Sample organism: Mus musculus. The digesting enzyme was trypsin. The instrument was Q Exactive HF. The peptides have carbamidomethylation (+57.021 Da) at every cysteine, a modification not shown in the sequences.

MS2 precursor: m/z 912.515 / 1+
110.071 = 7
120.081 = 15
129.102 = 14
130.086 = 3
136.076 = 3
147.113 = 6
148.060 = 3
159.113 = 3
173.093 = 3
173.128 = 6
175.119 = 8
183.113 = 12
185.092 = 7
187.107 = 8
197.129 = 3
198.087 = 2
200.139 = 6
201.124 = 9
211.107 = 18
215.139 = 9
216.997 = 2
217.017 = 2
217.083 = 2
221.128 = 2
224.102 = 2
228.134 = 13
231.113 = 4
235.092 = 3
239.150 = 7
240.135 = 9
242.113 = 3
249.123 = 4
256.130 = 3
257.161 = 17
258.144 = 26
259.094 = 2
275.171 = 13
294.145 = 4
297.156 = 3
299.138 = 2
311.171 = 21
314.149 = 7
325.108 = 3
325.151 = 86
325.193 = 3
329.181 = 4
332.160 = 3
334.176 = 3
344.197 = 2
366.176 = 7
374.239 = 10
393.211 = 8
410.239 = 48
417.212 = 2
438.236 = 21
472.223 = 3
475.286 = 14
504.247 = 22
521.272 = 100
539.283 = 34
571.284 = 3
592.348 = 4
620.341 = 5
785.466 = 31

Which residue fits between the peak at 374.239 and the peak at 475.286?
The residue mass of threonine (T) is 101.048, which matches the gap of 101.047.

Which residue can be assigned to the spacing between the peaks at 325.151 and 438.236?
With a residue mass of 113.084, leucine or isoleucine (L/I) matches the gap of 113.085.

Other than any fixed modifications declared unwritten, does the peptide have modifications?
Yep: cyclisation to pyroglutamate on the N-terminus.

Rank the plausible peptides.
[Gln->pyro-Glu]-QVNITVQK
Chance of being right: 99%

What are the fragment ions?
129.10  y1-H2O
147.11  y1
173.13  internal TV-CO
183.11  a2
197.13  internal IT-H2O
200.14  internal NI-CO
201.12  internal TV
211.11  b2
215.14  internal IT
228.13  internal NI
257.16  y2-H2O
275.17  y2
297.16  a3
311.17  internal NIT-H2O
325.15  b3
329.18  internal NIT
374.24  y3
410.24  a4
438.24  b4
475.29  y4
521.27  b5-H2O
539.28  b5
620.34  b6-H2O